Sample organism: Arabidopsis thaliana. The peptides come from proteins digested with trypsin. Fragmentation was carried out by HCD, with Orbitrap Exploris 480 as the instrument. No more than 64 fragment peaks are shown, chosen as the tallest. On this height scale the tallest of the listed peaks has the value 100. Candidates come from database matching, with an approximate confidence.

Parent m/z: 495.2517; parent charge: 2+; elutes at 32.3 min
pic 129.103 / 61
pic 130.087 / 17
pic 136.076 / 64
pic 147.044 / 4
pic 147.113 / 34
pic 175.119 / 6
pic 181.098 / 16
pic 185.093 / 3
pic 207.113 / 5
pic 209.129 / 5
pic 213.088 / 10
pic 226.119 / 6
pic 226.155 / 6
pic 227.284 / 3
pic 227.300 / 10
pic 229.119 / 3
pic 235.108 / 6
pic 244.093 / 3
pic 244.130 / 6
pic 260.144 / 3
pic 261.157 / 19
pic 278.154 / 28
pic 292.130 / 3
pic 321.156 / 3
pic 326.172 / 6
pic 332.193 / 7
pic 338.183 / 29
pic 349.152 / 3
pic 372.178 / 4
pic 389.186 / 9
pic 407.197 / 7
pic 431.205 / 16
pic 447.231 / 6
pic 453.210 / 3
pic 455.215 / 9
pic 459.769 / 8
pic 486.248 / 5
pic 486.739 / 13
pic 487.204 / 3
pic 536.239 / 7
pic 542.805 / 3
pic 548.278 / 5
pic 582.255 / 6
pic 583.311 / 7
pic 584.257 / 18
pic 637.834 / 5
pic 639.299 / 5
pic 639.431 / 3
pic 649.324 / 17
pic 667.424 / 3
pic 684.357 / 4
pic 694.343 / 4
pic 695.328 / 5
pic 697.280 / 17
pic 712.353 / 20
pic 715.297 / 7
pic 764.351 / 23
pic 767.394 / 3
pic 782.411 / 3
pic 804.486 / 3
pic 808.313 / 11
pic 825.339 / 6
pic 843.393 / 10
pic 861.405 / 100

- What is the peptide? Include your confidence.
  1. KPDLEEMK | very high

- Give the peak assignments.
  129.103 = y1-H2O | 130.087 = y1-NH3 | 147.113 = y1 | 185.093 = int PD-CO | 209.129 = b2-NH3 | 213.088 = int PD | 226.155 = b2 | 229.119 = int DL | 260.144 = y2-H2O | 278.154 = y2 | 326.172 = int PDL | 372.178 = int LEE | 389.186 = y3-H2O | 407.197 = y3 | 431.205 = y7 2+ | 455.215 = int PDLE | 486.248 = parent-H2O 2+ | 486.739 = parent-NH3 2+ | 487.204 = int DLEE | 536.239 = y4 | 583.311 = b5 | 584.257 = int PDLEE | 649.324 = y5 | 684.357 = a6 | 694.343 = b6-H2O | 695.328 = b6-NH3 | 712.353 = b6 | 715.297 = int PDLEEM | 764.351 = y6 | 843.393 = b7 | 861.405 = y7

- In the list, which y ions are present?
  y1, y2, y3, y4, y5, y6 and y7.